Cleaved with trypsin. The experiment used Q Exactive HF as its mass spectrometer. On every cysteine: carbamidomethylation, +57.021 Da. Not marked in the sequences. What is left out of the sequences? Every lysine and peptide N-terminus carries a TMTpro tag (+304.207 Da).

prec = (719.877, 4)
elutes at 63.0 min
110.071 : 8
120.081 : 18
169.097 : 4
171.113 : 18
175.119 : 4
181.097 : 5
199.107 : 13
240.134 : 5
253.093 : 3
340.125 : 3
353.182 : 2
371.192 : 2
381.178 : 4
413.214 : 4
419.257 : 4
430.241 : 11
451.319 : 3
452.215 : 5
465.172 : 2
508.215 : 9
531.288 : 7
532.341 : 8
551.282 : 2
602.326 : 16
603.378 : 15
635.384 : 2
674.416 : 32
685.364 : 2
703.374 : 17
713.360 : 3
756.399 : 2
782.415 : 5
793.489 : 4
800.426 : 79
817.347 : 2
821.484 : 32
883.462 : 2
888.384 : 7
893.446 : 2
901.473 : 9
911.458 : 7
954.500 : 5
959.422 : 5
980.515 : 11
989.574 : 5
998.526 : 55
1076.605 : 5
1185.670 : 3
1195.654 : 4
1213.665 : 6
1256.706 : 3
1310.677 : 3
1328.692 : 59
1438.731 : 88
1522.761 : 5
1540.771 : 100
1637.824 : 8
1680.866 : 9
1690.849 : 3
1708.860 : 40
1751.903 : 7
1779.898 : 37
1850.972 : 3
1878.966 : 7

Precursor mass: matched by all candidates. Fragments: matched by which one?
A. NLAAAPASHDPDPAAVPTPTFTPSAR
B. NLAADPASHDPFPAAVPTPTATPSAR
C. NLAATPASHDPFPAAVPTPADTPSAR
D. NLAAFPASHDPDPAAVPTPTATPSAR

Option D. Matched b and y ions per candidate: 7 for A, 17 for B, 8 for C and 22 for D.

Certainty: 0.99
Peaks accounted for:
* 110.071 = imm. H
* 120.081 = imm. F
* 169.097 = internal PA
* 171.113 = internal AV
* 175.119 = y1
* 181.097 = internal PT-H2O
* 199.107 = internal PT
* 240.134 = internal PAA
* 253.093 = internal HD
* 340.125 = internal SHD
* 371.192 = internal TPTA
* 381.178 = internal PDPA
* 413.214 = y4-NH3
* 419.257 = b1
* 430.241 = y4
* 452.215 = internal PDPAA
* 465.172 = internal HDPD
* 508.215 = internal PASHD
* 531.288 = y5
* 532.341 = b2
* 551.282 = internal PDPAAV
* 602.326 = y6
* 603.378 = b3
* 674.416 = b4
* 685.364 = y7-H2O
* 703.374 = y7
* 782.415 = y8-H2O
* 793.489 = a5
* 800.426 = y8
* 821.484 = b5
* 883.462 = y9-H2O
* 901.473 = y9
* 980.515 = y10-H2O
* 989.574 = b7
* 998.526 = y10
* 1076.605 = b8
* 1185.670 = a9
* 1195.654 = b9-H2O
* 1213.665 = b9
* 1310.677 = b10-H2O
* 1328.692 = b10
* 1522.761 = b12-H2O
* 1540.771 = b12
* 1637.824 = b13
* 1680.866 = a14
* 1690.849 = b14-H2O
* 1708.860 = b14
* 1751.903 = a15
* 1779.898 = b15
* 1850.972 = a16
* 1878.966 = b16